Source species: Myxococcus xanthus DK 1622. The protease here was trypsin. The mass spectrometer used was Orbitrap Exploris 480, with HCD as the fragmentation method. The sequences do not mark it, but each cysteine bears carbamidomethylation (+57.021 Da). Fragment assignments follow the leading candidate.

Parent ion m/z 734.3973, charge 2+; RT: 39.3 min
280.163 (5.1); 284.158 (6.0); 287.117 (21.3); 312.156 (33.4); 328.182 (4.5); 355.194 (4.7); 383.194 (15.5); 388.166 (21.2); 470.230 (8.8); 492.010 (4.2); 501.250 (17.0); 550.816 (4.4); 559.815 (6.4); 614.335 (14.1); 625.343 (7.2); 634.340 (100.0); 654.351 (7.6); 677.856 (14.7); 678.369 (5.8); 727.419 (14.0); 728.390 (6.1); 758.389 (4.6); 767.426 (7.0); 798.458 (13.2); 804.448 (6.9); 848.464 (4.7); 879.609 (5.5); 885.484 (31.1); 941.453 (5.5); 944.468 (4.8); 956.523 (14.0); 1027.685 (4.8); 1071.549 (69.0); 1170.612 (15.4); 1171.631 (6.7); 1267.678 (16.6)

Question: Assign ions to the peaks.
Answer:
* 280.163 = b_3-H2O
* 284.158 = SPV internal
* 287.117 = y_2
* 312.156 = PVD internal
* 383.194 = PVDA internal
* 388.166 = y_3
* 501.250 = y_4
* 614.335 = y_5
* 634.340 = y_12++
* 677.856 = y_13++
* 727.419 = y_6
* 798.458 = y_7
* 885.484 = y_8
* 956.523 = y_9
* 1071.549 = y_10
* 1170.612 = y_11
* 1267.678 = y_12

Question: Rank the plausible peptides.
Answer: LSPVDASALLLTHM
ID confidence: 99%

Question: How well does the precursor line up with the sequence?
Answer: Expected m/z 734.3974; deviation -0.2 ppm.

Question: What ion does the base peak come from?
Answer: Peak m/z 634.340 -> y_12++: the last 12 residues (PVDASALLLTHM), charge 2+.